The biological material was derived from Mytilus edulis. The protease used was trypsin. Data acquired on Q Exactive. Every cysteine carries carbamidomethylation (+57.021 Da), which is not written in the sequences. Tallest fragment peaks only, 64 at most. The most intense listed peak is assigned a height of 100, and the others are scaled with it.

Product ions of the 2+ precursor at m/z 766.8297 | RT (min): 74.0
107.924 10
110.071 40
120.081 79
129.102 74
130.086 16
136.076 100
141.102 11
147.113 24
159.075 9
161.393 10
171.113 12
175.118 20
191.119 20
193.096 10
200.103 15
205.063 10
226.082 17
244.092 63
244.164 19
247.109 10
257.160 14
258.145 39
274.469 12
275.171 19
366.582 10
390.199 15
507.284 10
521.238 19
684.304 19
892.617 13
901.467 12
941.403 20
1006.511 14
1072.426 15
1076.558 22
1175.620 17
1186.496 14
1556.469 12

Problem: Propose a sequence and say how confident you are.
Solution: FAQNMEQYMDQK
Probability correct: 0.99
Close rivals: none close

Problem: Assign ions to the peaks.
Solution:
* 120.08 = F immonium
* 129.10 = y1-H2O
* 130.09 = y1-NH3
* 136.08 = Y immonium
* 147.11 = y1
* 191.12 = a2
* 200.10 = internal-AQ
* 244.09 = internal-DQ
* 257.16 = y2-H2O
* 258.15 = y2-NH3
* 275.17 = y2
* 390.20 = y3
* 521.24 = y4
* 684.30 = y5
* 941.40 = y7
* 1186.50 = y9

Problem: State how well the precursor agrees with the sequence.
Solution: The calculated m/z is 766.8291, so the error is +0.8 ppm.

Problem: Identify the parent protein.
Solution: Phosphoinositide phospholipase C (MEDL_26753, A0A8S3RT83), residues 144 to 155.

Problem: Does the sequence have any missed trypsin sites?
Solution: No missed sites.